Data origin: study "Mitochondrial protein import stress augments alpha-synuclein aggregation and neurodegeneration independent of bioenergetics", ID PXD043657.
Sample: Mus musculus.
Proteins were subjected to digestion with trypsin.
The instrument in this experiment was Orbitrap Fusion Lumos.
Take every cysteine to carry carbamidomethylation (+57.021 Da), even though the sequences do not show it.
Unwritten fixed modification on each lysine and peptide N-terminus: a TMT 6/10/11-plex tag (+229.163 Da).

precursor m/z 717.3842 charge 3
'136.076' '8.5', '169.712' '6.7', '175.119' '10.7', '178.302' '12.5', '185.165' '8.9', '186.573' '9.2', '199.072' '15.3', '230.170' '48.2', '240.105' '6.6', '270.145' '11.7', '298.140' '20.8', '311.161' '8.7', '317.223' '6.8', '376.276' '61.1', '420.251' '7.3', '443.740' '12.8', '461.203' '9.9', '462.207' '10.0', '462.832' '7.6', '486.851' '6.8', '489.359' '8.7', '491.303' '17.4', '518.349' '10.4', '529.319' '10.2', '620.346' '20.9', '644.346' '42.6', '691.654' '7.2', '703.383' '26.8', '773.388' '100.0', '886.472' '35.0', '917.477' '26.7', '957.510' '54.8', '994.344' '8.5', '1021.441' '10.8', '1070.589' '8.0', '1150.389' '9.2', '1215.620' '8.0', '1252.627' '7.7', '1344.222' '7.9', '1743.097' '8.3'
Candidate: DLADELALVDVM[+15.9949]EDK
Confidence: firm, 99%
Chemical formula: C87[13C]8H158N18[15N]2O33S | Mass error: +3.6 ppm | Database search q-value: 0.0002 | Protein: L-lactate dehydrogenase A chain (Ldha, P06151) | Position in protein: 43-57 | Species: Mus musculus | Observed mass: 2149.131 Da
Fragment assignments:
376.276 y1 +K
491.303 y2 +D
620.346 y3 +E
529.319 b3 +DLA
644.346 b4 +D
773.388 b5 +E
886.472 b6 +L
957.510 b7 +A
1070.589 b8 +L
703.383 y4-CH4SO
917.477 y6-CH4SO
461.203 internal-VDVM[+15.9949]
230.170 cleaved tag